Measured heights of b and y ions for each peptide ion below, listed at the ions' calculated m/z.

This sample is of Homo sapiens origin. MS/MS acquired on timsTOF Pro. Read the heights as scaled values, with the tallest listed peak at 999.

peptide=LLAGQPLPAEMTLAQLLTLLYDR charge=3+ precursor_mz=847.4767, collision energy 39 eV
566.293 = 999 y4
679.377 = 540 y5
693.429 = 673 b7
780.425 = 683 y6
893.509 = 989 y7
990.562 = 785 b10
1121.602 = 520 b11
1134.652 = 449 y9

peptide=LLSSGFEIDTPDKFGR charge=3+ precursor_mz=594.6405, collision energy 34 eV
379.209 = 689 y3
507.304 = 465 y4
622.331 = 413 y5
691.341 = 999 y12^2+
702.356 = 370 b13^2+
719.383 = 568 y6
734.857 = 310 y13^2+
778.373 = 517 y14^2+
820.431 = 663 y7
834.915 = 655 y15^2+
935.458 = 586 y8
1048.542 = 172 y9
1177.585 = 612 y10
1381.675 = 594 y12

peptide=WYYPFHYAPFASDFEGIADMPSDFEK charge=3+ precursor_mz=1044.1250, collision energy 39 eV
350.150 = 417 b2
513.213 = 94 b3
605.276 = 700 y11^2+
625.283 = 511 y5
669.798 = 684 y12^2+
722.330 = 991 b11^2+
722.336 = 999 y6
823.359 = 920 b13^2+
853.376 = 378 y7
896.893 = 732 b14^2+
961.415 = 559 b15^2+
968.403 = 669 y8
989.925 = 511 b16^2+
1001.941 = 527 y18^2+
1039.440 = 834 y9
1046.467 = 559 b17^2+
1081.986 = 834 b18^2+
1118.991 = 959 y20^2+
1128.494 = 87 b8
1139.500 = 716 b19^2+
1152.524 = 236 y10
1205.020 = 307 b20^2+
1209.546 = 488 y11
1309.581 = 94 y23^2+
1338.588 = 590 y12

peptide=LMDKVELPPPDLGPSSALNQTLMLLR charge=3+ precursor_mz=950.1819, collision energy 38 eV
401.287 = 609 y3
463.754 = 602 b8^2+
618.321 = 68 b11^2+
645.412 = 561 y5
703.373 = 561 b13^2+
716.365 = 294 b6
722.403 = 828 y13^2+
746.459 = 287 y6
750.914 = 999 y14^2+
829.449 = 561 b7
874.518 = 445 y7
926.502 = 486 b8
988.561 = 561 y8
1010.548 = 671 y19^2+
1101.645 = 493 y9
1159.109 = 759 b22^2+
1172.682 = 390 y10
1348.718 = 68 b12
1405.740 = 410 b13

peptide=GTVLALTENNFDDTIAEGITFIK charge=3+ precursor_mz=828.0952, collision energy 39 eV
508.313 = 421 y4
555.350 = 999 b6
656.398 = 509 b7
678.419 = 484 y6
785.440 = 270 b8
792.401 = 679 y14^2+
807.461 = 308 y7
878.498 = 377 y8
899.483 = 276 b9
1013.526 = 421 b10
1162.605 = 515 y21^2+

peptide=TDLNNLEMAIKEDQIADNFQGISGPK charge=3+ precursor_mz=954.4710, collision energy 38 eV
558.325 = 485 y6
671.336 = 668 b6
686.383 = 429 y7
744.356 = 830 b13^2+
800.378 = 169 b7
833.452 = 401 y8
864.927 = 640 b15^2+
900.446 = 429 b16^2+
930.479 = 380 y17^2+
947.495 = 394 y9
1002.456 = 450 b9
1031.517 = 352 y19^2+
1062.521 = 338 y10
1096.039 = 380 y20^2+
1115.540 = 331 b10
1133.559 = 999 y11
1209.602 = 141 y22^2+

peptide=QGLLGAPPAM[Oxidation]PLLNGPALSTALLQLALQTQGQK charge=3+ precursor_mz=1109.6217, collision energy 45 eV
332.193 = 738 y3
412.255 = 621 b4
460.251 = 990 y4
469.277 = 999 b5
540.314 = 855 b6
614.356 = 756 y11^2+
637.367 = 486 b7
689.358 = 216 y6
802.442 = 531 y7
805.457 = 621 b9
873.479 = 504 y8
952.492 = 612 b10
986.563 = 576 y9
1114.621 = 639 y10
1162.629 = 405 b12
1389.756 = 423 b14
1512.874 = 207 y14

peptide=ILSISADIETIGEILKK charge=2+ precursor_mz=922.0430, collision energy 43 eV
275.208 = 999 y2
314.207 = 562 b3
388.292 = 431 y3
427.292 = 536 b4
501.376 = 479 y4
514.324 = 442 b5
630.419 = 337 y5
687.440 = 583 y6
700.388 = 389 b7
800.524 = 326 y7
813.472 = 310 b8
901.572 = 473 y8
942.514 = 263 b9
1030.614 = 195 y9
1043.562 = 337 b10
1143.698 = 300 y10
1258.725 = 373 y11
1329.762 = 473 y12
1416.794 = 289 y13
1455.794 = 263 b14
1616.911 = 284 y15